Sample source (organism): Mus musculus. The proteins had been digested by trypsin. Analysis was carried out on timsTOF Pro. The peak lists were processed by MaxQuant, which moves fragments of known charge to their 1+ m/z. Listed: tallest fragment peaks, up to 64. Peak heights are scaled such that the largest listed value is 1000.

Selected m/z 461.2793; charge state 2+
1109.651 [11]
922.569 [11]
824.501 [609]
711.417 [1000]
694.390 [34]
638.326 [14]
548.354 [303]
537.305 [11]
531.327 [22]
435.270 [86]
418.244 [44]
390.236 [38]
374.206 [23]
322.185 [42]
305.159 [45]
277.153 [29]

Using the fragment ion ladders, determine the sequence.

The 2+ precursor at m/z 461.2793 corresponds to a neutral mass of 920.544 Da.

For the y series, read from the C-terminus and start from water plus a proton (19.018):
y2 322.185: +303.167 = maybe F + R; order not shown
y3 435.270: +113.085 = L/I
y4 548.354: +113.084 = L/I
y5 711.417: +163.063 = Y
y6 824.501: +113.084 = L/I
The gap from the last y ion to the whole peptide (MH+) is 97.05, which corresponds to P

Sequence with mass gaps: PLYLL<gap 303.167>. Any L could be I.

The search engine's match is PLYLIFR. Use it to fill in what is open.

The gap of 303.167 is FR, calculated 303.170.
Peptide mass: 920.548 Da (calculated).

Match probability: 0.99
Fragment annotation:
711.417 → y5
824.501 → y6
548.354 → y4
435.270 → y3
305.159 → y2-NH3
418.244 → y3-NH3
322.185 → y2
390.236 → internal-LYL
694.390 → y5-NH3
277.153 → internal-LY
374.206 → b3
531.327 → y4-NH3
537.305 → internal-YLIF